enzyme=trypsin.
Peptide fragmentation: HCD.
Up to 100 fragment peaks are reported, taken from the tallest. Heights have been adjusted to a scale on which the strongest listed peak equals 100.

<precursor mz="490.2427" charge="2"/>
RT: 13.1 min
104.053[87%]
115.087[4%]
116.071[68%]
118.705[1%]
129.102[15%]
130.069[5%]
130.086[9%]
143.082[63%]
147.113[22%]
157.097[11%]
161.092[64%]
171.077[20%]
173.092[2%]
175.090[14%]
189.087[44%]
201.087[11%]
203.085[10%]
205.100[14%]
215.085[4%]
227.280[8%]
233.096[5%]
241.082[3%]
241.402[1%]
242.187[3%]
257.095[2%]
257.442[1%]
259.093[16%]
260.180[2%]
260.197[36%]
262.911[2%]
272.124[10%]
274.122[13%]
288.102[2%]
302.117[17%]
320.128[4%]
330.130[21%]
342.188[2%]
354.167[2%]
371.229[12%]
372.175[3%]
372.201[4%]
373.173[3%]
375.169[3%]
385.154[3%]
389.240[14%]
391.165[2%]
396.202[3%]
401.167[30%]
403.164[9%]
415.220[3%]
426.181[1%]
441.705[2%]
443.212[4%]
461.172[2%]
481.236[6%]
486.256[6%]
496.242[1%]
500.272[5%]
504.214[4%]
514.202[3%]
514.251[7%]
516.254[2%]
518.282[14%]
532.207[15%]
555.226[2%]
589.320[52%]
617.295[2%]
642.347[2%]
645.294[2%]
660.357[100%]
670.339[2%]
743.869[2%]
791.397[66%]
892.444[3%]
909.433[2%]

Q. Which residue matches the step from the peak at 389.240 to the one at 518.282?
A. Measured gap 129.042 versus residue mass 129.043: a match to glutamate (E).

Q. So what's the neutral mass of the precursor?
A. (m/z − 1.00728) × 2 = 978.471 Da.

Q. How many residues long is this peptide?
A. 9 residues.

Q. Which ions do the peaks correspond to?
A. 104.053 -> Imm-M; 115.087 -> internal AA-CO; 129.102 -> y1-H2O; 130.086 -> y1-NH3; 143.082 -> internal AA; 147.113 -> y1; 161.092 -> a2; 171.077 -> b2-H2O; 173.092 -> internal AE-CO; 175.090 -> internal MA-CO; 189.087 -> b2; 201.087 -> internal AE; 203.085 -> internal MA; 205.100 -> internal TM-CO; 215.085 -> internal TM-H2O; 233.096 -> internal TM; 241.082 -> internal EE-H2O; 242.187 -> y2-H2O; 259.093 -> internal EE; 260.197 -> y2; 272.124 -> internal AAE; 274.122 -> internal MAA; 302.117 -> b3-H2O; 320.128 -> b3; 330.130 -> internal AEE; 354.167 -> internal EEI-H2O; 371.229 -> y3-H2O; 372.175 -> internal EEI; 375.169 -> internal TMAA; 389.240 -> y3; 391.165 -> b4; 396.202 -> y7^2; 401.167 -> internal AAEE; 403.164 -> internal MAAE; 443.212 -> internal AEEI; 481.236 -> precursor-H2O^2; 500.272 -> y4-H2O; 518.282 -> y4; 589.320 -> y5; 642.347 -> y6-H2O; 660.357 -> y6; 791.397 -> y7; 892.444 -> y8

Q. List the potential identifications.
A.
  STMAAEEIK - 0.99